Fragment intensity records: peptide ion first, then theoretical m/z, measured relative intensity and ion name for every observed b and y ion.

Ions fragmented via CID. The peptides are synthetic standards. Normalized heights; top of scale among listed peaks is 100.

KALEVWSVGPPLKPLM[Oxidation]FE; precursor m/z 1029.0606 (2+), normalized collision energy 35
-----
295.129: 1 = y(2)+;
313.223: 1 = b(3)+;
442.164: 7 = y(3)+;
442.266: 7 = b(4)+;
534.298: 1 = b(10)++;
541.334: 12 = b(5)+;
544.296: 1 = y(9)++;
555.248: 1 = y(4)+;
622.341: 2 = y(11)++;
639.366: 1 = b(12)++;
652.301: 27 = y(5)+;
703.414: 3 = b(13)++;
727.414: 20 = b(6)+;
758.897: 1 = y(13)++;
780.396: 18 = y(6)+;
808.431: 4 = y(14)++;
808.482: 4 = b(15)++;
814.446: 13 = b(7)+;
872.953: 2 = y(15)++;
882.000: 9 = b(16)++;
893.480: 3 = y(7)+;
913.514: 71 = b(8)+;
929.495: 2 = y(16)++;
955.534: 13 = b(17)++;
965.013: 4 = y(17)++;
970.536: 52 = b(9)+;
990.533: 6 = y(8)+;
1067.588: 4 = b(10)+;
1087.586: 79 = y(9)+;
1144.607: 100 = y(10)+;
1164.641: 1 = b(11)+;
1243.676: 20 = y(11)+;
1277.725: 22 = b(12)+;
1330.708: 32 = y(12)+;
1405.820: 44 = b(13)+;
1502.873: 1 = b(14)+;
1516.787: 28 = y(13)+;
1615.855: 13 = y(14)+;
1615.957: 13 = b(15)+;
1744.898: 4 = y(15)+;
1762.992: 1 = b(16)+;
1857.982: 1 = y(16)+;
1910.061: 1 = b(17)+;
1929.019: 1 = y(17)+
-----

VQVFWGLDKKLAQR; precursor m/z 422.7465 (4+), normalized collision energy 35
-----
152.092: 4 = y(2)++;
175.119: 5 = y(1)+;
205.803: 1 = y(5)+++;
228.134: 69 = b(2)+;
244.153: 6 = y(4)++;
248.501: 17 = y(6)+++;
286.843: 2 = y(7)+++;
303.178: 4 = y(2)+;
308.200: 7 = y(5)++;
324.538: 6 = y(8)+++;
327.203: 15 = b(3)+;
343.545: 12 = y(9)+++;
372.248: 74 = y(6)++;
374.215: 13 = y(3)+;
401.229: 5 = b(10)+++;
429.761: 12 = y(7)++;
438.924: 3 = b(11)+++;
462.603: 2 = b(12)+++;
474.271: 6 = b(4)+;
486.303: 19 = y(8)++;
505.289: 1 = b(13)+++;
530.303: 86 = y(13)+++;
537.293: 1 = b(9)++;
601.340: 6 = b(10)++;
607.854: 100 = y(10)++;
615.394: 5 = y(5)+;
660.350: 2 = b(5)+;
681.388: 42 = y(11)++;
717.372: 4 = b(6)+;
743.489: 1 = y(6)+;
757.430: 1 = b(13)++;
830.456: 1 = b(7)+;
858.516: 1 = y(7)+;
945.483: 2 = b(8)+;
1073.578: 1 = b(9)+
-----

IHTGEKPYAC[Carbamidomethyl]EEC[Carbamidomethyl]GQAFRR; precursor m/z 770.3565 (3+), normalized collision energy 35
-----
251.150: 18 = b(2)+;
275.166: 1 = y(4)++;
331.220: 1 = y(2)+;
339.196: 1 = y(5)++;
352.198: 3 = b(3)+;
382.208: 1 = b(7)++;
409.219: 1 = b(4)+;
447.722: 12 = y(7)++;
478.288: 1 = y(3)+;
499.259: 2 = b(9)++;
512.243: 7 = y(8)++;
538.262: 6 = b(5)+;
549.326: 3 = y(4)+;
576.764: 4 = y(9)++;
579.274: 2 = b(10)++;
656.780: 7 = y(10)++;
666.357: 22 = b(6)+;
677.384: 3 = y(5)+;
692.298: 5 = y(11)++;
708.317: 6 = b(12)++;
734.406: 18 = y(6)+;
773.830: 1 = y(12)++;
788.332: 1 = b(13)++;
816.843: 1 = b(14)++;
822.356: 50 = y(13)++;
886.404: 32 = y(14)++;
894.436: 2 = y(7)+;
916.391: 1 = b(16)++;
926.473: 1 = b(8)+;
950.925: 11 = y(15)++;
979.436: 100 = y(16)++;
989.925: 2 = b(17)++;
997.510: 1 = b(9)+;
1023.479: 4 = y(8)+;
1067.975: 9 = b(18)++;
1098.489: 1 = y(18)++;
1152.521: 1 = y(9)+;
1286.583: 1 = b(11)+;
1415.626: 2 = b(12)+
-----

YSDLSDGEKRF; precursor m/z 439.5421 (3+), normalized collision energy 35
-----
166.086: 10 = y(1)+;
251.103: 17 = b(2)+;
290.166: 1 = y(4)++;
318.677: 12 = y(5)++;
322.187: 2 = y(2)+;
366.130: 9 = b(3)+;
376.190: 5 = y(6)++;
419.706: 17 = y(7)++;
450.282: 2 = y(3)+;
476.248: 24 = y(8)++;
479.214: 2 = b(4)+;
498.219: 1 = b(9)++;
533.762: 100 = y(9)++;
576.270: 9 = b(10)++;
577.278: 85 = y(10)++;
579.325: 3 = y(4)+;
636.346: 3 = y(5)+;
681.273: 2 = b(6)+;
751.373: 1 = y(6)+;
838.405: 1 = y(7)+
-----

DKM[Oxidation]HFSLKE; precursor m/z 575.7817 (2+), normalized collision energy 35
-----
244.129: 9 = b(2)+;
276.155: 16 = y(2)+;
312.174: 1 = y(5)++;
338.150: 2 = b(5)++;
380.703: 1 = y(6)++;
389.239: 7 = y(3)+;
391.165: 4 = b(3)+;
438.208: 6 = b(7)++;
454.221: 10 = y(7)++;
476.271: 24 = y(4)+;
502.255: 100 = b(8)++;
518.268: 67 = y(8)++;
528.224: 17 = b(4)+;
623.340: 20 = y(5)+;
675.292: 19 = b(5)+;
760.399: 32 = y(6)+;
762.324: 10 = b(6)+;
875.408: 52 = b(7)+;
907.434: 21 = y(7)+;
1003.503: 45 = b(8)+;
1035.529: 1 = y(8)+
-----

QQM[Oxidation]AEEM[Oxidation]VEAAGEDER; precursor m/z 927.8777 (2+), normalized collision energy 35
-----
304.162: 23 = y(2)+;
404.160: 1 = b(3)+;
419.188: 16 = y(3)+;
475.197: 2 = b(4)+;
488.223: 1 = y(9)++;
548.231: 9 = y(4)+;
604.240: 4 = b(5)+;
605.253: 100 = y(5)+;
626.262: 6 = y(11)++;
676.290: 76 = y(6)+;
726.301: 2 = y(13)++;
733.282: 6 = b(6)+;
747.327: 86 = y(7)+;
799.819: 13 = y(14)++;
876.369: 75 = y(8)+;
880.318: 7 = b(7)+;
975.438: 34 = y(9)+;
979.386: 10 = b(8)+;
1108.429: 14 = b(9)+;
1122.473: 29 = y(10)+;
1179.466: 12 = b(10)+;
1250.503: 23 = b(11)+;
1251.516: 49 = y(11)+;
1307.524: 3 = b(12)+;
1380.558: 16 = y(12)+;
1436.567: 7 = b(13)+;
1451.595: 11 = y(13)+;
1551.594: 6 = b(14)+;
1598.631: 6 = y(14)+;
1680.636: 4 = b(15)+
-----

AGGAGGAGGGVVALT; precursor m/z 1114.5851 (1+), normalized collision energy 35
-----
314.146: 1 = b(5)+;
371.167: 1 = b(6)+;
403.255: 1 = y(4)+;
442.204: 1 = b(7)+;
499.226: 1 = b(8)+;
502.324: 1 = y(5)+;
556.247: 1 = b(9)+;
559.345: 1 = y(6)+;
613.269: 2 = b(10)+;
616.366: 1 = y(7)+;
673.388: 3 = y(8)+;
712.337: 14 = b(11)+;
744.425: 1 = y(9)+;
801.446: 2 = y(10)+;
811.406: 29 = b(12)+;
858.468: 5 = y(11)+;
882.443: 35 = b(13)+;
929.505: 1 = y(12)+;
986.527: 4 = y(13)+;
995.527: 100 = b(14)+;
1043.548: 1 = y(14)+
-----

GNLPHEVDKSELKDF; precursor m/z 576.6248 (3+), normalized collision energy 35
-----
166.086: 1 = y(1)+;
172.072: 4 = b(2)+;
205.108: 1 = y(3)++;
260.137: 1 = b(5)++;
281.113: 2 = y(2)+;
285.156: 4 = b(3)+;
326.171: 1 = y(5)++;
369.687: 1 = y(6)++;
374.193: 1 = b(7)++;
382.208: 1 = b(4)+;
409.208: 1 = y(3)+;
433.735: 6 = y(7)++;
491.248: 3 = y(8)++;
495.754: 3 = b(9)++;
522.292: 8 = y(4)+;
539.270: 3 = b(10)++;
540.782: 3 = y(9)++;
603.791: 3 = b(11)++;
605.304: 1 = y(10)++;
648.310: 2 = b(6)+;
651.335: 1 = y(5)+;
660.333: 2 = b(12)++;
673.833: 7 = y(11)++;
722.359: 100 = y(12)++;
724.381: 8 = b(13)++;
738.367: 6 = y(6)+;
747.378: 2 = b(7)+;
778.901: 11 = y(13)++;
781.894: 7 = b(14)++;
862.405: 4 = b(8)+;
866.462: 2 = y(7)+;
981.489: 1 = y(8)+;
990.500: 1 = b(9)+;
1080.557: 1 = y(9)+;
1206.575: 1 = b(11)+;
1209.600: 1 = y(10)+;
1319.659: 1 = b(12)+;
1346.659: 1 = y(11)+
-----

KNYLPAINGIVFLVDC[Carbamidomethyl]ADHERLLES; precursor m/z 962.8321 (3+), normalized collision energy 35
-----
308.676: 1 = b(5)++;
344.195: 1 = b(6)++;
406.208: 1 = b(3)+;
442.235: 1 = y(7)++;
461.261: 1 = y(4)+;
486.269: 1 = b(9)++;
519.293: 7 = b(4)+;
535.267: 1 = y(9)++;
542.811: 1 = b(10)++;
592.345: 1 = b(11)++;
615.283: 3 = y(10)++;
616.345: 1 = b(5)+;
617.362: 3 = y(5)+;
665.880: 2 = b(12)++;
672.796: 1 = y(11)++;
687.382: 1 = b(6)+;
722.330: 1 = y(12)++;
722.422: 1 = b(13)++;
746.404: 3 = y(6)+;
771.956: 1 = b(14)++;
778.872: 1 = y(13)++;
800.466: 2 = b(7)+;
829.469: 1 = b(15)++;
852.406: 2 = y(14)++;
883.463: 5 = y(7)+;
901.941: 2 = y(15)++;
909.485: 2 = b(16)++;
914.509: 1 = b(8)+;
945.003: 6 = b(17)++;
971.531: 1 = b(9)+;
986.993: 2 = y(17)++;
998.490: 2 = y(8)+;
1002.517: 1 = b(18)++;
1044.015: 6 = y(18)++;
1069.527: 2 = y(9)+;
1071.046: 2 = b(19)++;
1084.615: 2 = b(10)+;
1100.557: 3 = y(19)++;
1135.567: 4 = b(20)++;
1136.076: 4 = y(20)++;
1183.683: 2 = b(11)+;
1184.602: 100 = y(21)++;
1213.618: 2 = b(21)++;
1229.558: 4 = y(10)+;
1241.144: 12 = y(22)++;
1270.160: 1 = b(22)++;
1322.676: 11 = y(23)++;
1326.702: 2 = b(23)++;
1330.752: 1 = b(12)+;
1344.585: 5 = y(11)+;
1379.697: 19 = y(24)++;
1391.223: 1 = b(24)++;
1443.653: 4 = y(12)+;
1443.836: 4 = b(13)+;
1542.904: 1 = b(14)+;
1556.737: 2 = y(13)+;
1657.931: 1 = b(15)+;
1703.806: 2 = y(14)+;
1802.874: 1 = y(15)+;
1817.962: 1 = b(16)+;
1888.999: 1 = b(17)+;
1915.958: 1 = y(16)+;
1972.980: 1 = y(17)+
-----

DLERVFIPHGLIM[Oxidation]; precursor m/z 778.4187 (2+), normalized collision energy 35
-----
229.118: 1 = b(2)+;
279.137: 3 = y(2)+;
342.181: 1 = y(6)++;
358.161: 1 = b(3)+;
392.221: 1 = y(3)+;
437.245: 1 = b(7)++;
449.243: 4 = y(4)+;
472.257: 1 = y(8)++;
485.771: 1 = b(8)++;
514.262: 2 = b(4)+;
554.301: 4 = b(9)++;
582.812: 22 = b(10)++;
586.302: 3 = y(5)+;
599.842: 3 = y(10)++;
613.330: 3 = b(5)+;
639.354: 42 = b(11)++;
664.363: 1 = y(11)++;
683.354: 70 = y(6)+;
695.896: 45 = b(12)++;
720.905: 9 = y(12)++;
760.399: 11 = b(6)+;
796.439: 4 = y(7)+;
873.483: 100 = b(7)+;
943.507: 2 = y(8)+;
970.536: 2 = b(8)+;
1042.575: 1 = y(9)+;
1107.595: 13 = b(9)+;
1164.616: 2 = b(10)+;
1198.677: 1 = y(10)+;
1277.700: 5 = b(11)+;
1327.719: 1 = y(11)+;
1390.784: 1 = b(12)+;
1440.803: 1 = y(12)+
-----

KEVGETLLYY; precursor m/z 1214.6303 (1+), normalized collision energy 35
-----
345.145: 1 = y(2)+;
357.213: 1 = b(3)+;
414.235: 1 = b(4)+;
458.229: 1 = y(3)+;
543.277: 6 = b(5)+;
571.313: 1 = y(4)+;
644.325: 5 = b(6)+;
672.360: 1 = y(5)+;
757.409: 18 = b(7)+;
801.403: 1 = y(6)+;
858.424: 1 = y(7)+;
870.493: 62 = b(8)+;
957.493: 1 = y(8)+;
1033.556: 100 = b(9)+;
1086.535: 1 = y(9)+
-----